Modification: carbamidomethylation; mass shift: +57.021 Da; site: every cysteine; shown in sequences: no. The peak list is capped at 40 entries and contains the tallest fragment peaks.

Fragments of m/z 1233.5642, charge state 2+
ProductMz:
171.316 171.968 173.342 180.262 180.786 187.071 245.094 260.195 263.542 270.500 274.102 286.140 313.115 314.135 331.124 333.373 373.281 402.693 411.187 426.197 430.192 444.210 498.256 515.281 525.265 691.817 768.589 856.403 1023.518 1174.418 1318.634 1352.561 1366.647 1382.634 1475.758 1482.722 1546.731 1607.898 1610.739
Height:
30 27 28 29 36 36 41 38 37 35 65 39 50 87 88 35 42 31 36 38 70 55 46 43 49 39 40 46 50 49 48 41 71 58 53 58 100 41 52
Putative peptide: IGSGEVPTDPMPM(ox)DASDM(ox)MVILK, probability 0.35 or IGSGEVPTDPMPM(ox)DASDMM(ox)VILK, probability 0.25 or IGSGEVPTDPM(ox)PMDASDM(ox)MVILK, probability 0.15 or IGSGEVPTDPM(ox)PMDASDMM(ox)VILK, probability 0.10
The site of the modification is ambiguous.
Neutral mass: 2465.114 Da
Assignments (best match): 260.195 is y_2 +LK, 373.281 is y_3 +I, 1023.518 is y_9, 1382.634 is y_12 +PM(ox)D, 691.817 is y_12(2+), 1610.739 is y_14 +PM, 444.210 is b_5, 856.403 is b_9, 1318.634 is y_12-CH4SO, 1546.731 is y_14-CH4SO, 426.197 is b_5-H2O, 525.265 is b_6-H2O, 274.102 is internal SGE, 286.140 is internal GEV, 314.135 is internal PTD, 331.124 is internal GSGE, 411.187 is internal PTDP

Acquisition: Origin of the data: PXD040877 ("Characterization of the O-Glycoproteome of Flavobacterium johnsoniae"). The analysed material came from Flavobacterium johnsoniae UW101. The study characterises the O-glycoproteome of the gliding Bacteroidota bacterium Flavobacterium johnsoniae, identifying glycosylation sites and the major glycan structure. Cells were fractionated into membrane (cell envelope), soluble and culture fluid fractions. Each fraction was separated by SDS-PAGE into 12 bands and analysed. Conditions of this sample: strain: UW101; extract: SDS-PAGE gel bands, trypsin digest. Cleaved with trypsin. Instrument = Orbitrap Fusion Lumos.